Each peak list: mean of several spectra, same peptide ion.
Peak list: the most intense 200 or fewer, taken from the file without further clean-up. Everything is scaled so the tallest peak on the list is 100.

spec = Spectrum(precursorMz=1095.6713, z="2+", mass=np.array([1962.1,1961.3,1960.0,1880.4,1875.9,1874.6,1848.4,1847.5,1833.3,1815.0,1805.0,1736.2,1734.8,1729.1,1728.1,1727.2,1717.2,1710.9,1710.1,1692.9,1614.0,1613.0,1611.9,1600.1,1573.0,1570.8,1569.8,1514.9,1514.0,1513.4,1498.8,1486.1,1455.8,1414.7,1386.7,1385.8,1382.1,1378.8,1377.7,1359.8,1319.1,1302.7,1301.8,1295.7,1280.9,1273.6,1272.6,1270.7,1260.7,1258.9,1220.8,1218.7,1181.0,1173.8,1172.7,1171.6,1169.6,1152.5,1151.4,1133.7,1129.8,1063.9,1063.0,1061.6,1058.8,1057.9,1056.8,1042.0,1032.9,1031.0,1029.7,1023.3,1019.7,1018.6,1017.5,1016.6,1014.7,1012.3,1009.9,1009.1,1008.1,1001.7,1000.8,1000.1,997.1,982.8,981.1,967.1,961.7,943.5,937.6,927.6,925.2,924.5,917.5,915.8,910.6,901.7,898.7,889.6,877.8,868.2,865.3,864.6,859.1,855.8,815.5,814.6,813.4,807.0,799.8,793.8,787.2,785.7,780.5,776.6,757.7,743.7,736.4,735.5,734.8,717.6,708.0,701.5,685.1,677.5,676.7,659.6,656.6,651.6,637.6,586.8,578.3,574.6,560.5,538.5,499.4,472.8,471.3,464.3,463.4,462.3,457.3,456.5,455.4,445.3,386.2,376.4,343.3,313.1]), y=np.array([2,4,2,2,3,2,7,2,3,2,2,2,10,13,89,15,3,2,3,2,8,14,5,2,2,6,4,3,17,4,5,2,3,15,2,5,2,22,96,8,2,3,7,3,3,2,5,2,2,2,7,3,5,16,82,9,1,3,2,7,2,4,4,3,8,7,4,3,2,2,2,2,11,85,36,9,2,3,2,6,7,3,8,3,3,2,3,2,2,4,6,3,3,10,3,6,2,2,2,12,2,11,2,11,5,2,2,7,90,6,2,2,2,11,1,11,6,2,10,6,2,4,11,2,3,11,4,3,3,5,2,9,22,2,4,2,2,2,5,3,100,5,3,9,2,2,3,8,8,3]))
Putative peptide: [+229.1629]-LLK[+229.1629]PFDELVVDSK[+229.1629]
Assignment confidence: 99%
Not ruled out: nothing close
PTMs: a TMT 6/10/11-plex tag on the N-terminus, a TMT 6/10/11-plex tag on K3 and a TMT 6/10/11-plex tag on K13; Formula: C94[13C]12H175N18[15N]3O27; Theoretical neutral mass: 2189.3280 Da; Intensity explained: 68%; Bonds covered: 11 of 12; Protein match: Protein disulfide-isomerase (PDI, P52588); Location: 219-231; Taxon: Zea mays
Peak assignments:
- b(1), 343.3
- y(1), 376.4
- b(2), 456.5
- b(2)+i, 457.3
- y(2), 463.4
- y(2)+i, 464.3
- y(3), 578.3
- b(6)²⁺, 586.8
- y(4), 677.5
- b(8)²⁺, 708.0
- y(5), 776.6
- a(3), 785.7
- b(3), 813.4
- b(3)+i, 814.6
- b(11)²⁺, 864.6
- y(11)²⁺, 868.2
- y(6), 889.6
- y(12)²⁺, 924.5
- y(7), 1018.6
- y(7)+i, 1019.7
- b(5), 1057.9
- y(8), 1133.7
- b(6), 1172.7
- b(6)+i, 1173.8
- b(7), 1301.8
- b(7)+i, 1302.7
- y(10)-H2O, 1359.8
- y(10), 1377.7
- y(10)+i, 1378.8
- b(8), 1414.7
- b(9), 1514.0
- b(9)+i, 1514.9
- b(10), 1613.0
- b(10)+i, 1614.0
- b(11)-H2O, 1710.1
- b(11), 1728.1
- b(11)+i, 1729.1
- y(11), 1734.8
- b(12), 1815.0

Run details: Species: Zea mays. Dissociation method: CID. Fragment masses are of low resolution, good to about 0.5 m/z.